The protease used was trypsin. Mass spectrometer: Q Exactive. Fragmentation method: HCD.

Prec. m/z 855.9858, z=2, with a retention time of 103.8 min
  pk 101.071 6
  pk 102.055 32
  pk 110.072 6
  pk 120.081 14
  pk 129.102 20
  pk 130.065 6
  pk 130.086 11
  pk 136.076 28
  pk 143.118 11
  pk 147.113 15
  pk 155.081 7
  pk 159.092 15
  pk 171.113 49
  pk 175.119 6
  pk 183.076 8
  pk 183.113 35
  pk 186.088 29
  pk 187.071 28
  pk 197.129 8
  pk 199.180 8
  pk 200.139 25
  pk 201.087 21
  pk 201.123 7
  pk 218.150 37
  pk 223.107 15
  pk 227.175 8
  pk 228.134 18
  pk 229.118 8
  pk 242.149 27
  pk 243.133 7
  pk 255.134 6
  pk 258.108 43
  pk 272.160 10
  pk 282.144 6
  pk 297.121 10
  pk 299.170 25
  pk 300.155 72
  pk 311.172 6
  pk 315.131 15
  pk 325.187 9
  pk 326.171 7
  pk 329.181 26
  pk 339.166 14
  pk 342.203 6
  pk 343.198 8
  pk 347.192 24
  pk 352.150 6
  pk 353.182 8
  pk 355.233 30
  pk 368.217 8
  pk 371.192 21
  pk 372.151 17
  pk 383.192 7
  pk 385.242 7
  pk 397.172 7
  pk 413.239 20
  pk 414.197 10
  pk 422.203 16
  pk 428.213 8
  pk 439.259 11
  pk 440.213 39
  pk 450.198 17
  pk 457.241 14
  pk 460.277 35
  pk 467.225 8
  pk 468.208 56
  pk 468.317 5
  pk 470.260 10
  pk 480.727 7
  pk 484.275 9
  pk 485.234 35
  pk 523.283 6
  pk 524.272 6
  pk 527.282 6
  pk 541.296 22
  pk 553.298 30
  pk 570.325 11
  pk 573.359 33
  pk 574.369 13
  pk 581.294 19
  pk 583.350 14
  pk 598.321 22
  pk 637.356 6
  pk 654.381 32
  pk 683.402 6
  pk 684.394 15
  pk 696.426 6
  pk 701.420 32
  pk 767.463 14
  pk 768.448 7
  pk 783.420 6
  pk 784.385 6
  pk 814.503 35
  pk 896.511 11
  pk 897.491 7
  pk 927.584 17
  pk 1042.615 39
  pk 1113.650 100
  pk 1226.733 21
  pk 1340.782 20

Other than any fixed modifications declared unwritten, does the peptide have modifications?
The answer is no.

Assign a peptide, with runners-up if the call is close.
LGEANIADIIQLLEAK (99%)

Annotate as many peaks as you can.
y1 +K: 147.113
y2 +A: 218.150
y3 +E: 347.192
y4 +L: 460.277
y5 +L: 573.359
y6 +Q: 701.420
y7 +I: 814.503
y8 +I: 927.584
y9 +D: 1042.615
y10 +A: 1113.650
y11 +I: 1226.733
y12 +N: 1340.782
b2 +LG: 171.113
b3 +E: 300.155
b4 +A: 371.192
b5 +N: 485.234
b6 +I: 598.321
b8 +AD: 784.385
y1-H2O: 129.102
y1-NH3: 130.086
y2-H2O: 200.139
y2-NH3: 201.123
y3-H2O: 329.181
y6-H2O: 683.402
y6-NH3: 684.394
b3-H2O: 282.144
b4-H2O: 353.182
b5-H2O: 467.225
b5-NH3: 468.208
b6-NH3: 581.294
a2: 143.118
a3: 272.160
a4: 343.198
a5: 457.241
a6: 570.325
int. EA-H2O: 183.076
int. AN: 186.088
int. GE: 187.071
int. II-CO: 199.180
int. EA: 201.087
int. II: 227.175
int. NI: 228.134
int. DI: 229.118
int. IQ: 242.149
int. LE: 243.133
int. GEA: 258.108
int. EAN-H2O: 297.121
int. ANI: 299.170
int. EAN: 315.131
int. DII: 342.203
int. IIQ: 355.233
int. GEAN: 372.151
int. IADI: 413.239
int. NIAD: 414.197
int. EANI: 428.213
int. IIQL: 468.317
int. DIIQ: 470.260
int. QLLE: 484.275
immonium Q: 101.071
immonium E: 102.055

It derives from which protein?
LD47970p (anon-WO0172774.58, Q9VTZ7), residues 36 to 51.

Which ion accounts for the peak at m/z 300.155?
At m/z 300.155: b3, corresponding to the first 3 residues (LGE), charge 1+.

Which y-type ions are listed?
y1, y2, y3, y4, y5, y6, y7, y8, y9, y10, y11 and y12.

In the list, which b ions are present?
b2, b3, b4, b5, b6 and b8.